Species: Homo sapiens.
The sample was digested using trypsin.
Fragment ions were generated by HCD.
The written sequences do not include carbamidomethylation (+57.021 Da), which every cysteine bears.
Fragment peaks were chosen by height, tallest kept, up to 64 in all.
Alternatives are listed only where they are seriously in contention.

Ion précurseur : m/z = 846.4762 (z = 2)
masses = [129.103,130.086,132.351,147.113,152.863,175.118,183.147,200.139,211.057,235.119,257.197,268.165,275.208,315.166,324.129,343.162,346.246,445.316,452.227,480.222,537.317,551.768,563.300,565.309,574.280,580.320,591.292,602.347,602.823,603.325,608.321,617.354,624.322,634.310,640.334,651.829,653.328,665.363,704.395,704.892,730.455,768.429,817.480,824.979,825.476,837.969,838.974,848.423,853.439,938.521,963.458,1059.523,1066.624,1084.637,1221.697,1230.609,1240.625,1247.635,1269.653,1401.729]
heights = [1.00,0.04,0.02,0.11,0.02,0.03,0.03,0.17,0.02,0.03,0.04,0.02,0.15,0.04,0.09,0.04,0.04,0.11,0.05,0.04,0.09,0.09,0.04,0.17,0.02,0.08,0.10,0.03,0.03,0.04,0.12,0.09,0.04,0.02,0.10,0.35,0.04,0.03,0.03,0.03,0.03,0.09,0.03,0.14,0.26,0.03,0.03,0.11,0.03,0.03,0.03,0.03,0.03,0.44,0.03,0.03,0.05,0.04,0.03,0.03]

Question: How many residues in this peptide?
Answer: 16 amino acid residues.

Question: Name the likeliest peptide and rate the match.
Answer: (carb)-IKGEHPGLSIGDVAKK, probability 99%

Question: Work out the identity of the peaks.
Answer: 147.113 is y1 +K, 275.208 is y2 +K, 346.246 is y3 +A, 445.316 is y4 +V, 617.354 is y6 +GD, 730.455 is y7 +I, 817.480 is y8 +S, 1084.637 is y11 +PGL, 1221.697 is y12 +H, 704.395 is y14++ +GE, 768.429 is y15++ +K, 608.321 is b5, 1247.635 is b12, 624.322 is b12++, 130.086 is y1-NH3, 1066.624 is y11-H2O, 602.347 is y12-H2O++, 268.165 is b2-NH3, 591.292 is b5-NH3, 1230.609 is b12-NH3, 129.103 is a1, 257.197 is a2, 580.320 is a5, 837.969 is p-NH3++, 200.139 is internal-AK, 235.119 is internal-HP, 315.166 is internal-KGE, 324.129 is internal-GEH, 343.162 is internal-GDVA, 452.227 is internal-KGEH, 704.892 is y14++ 13C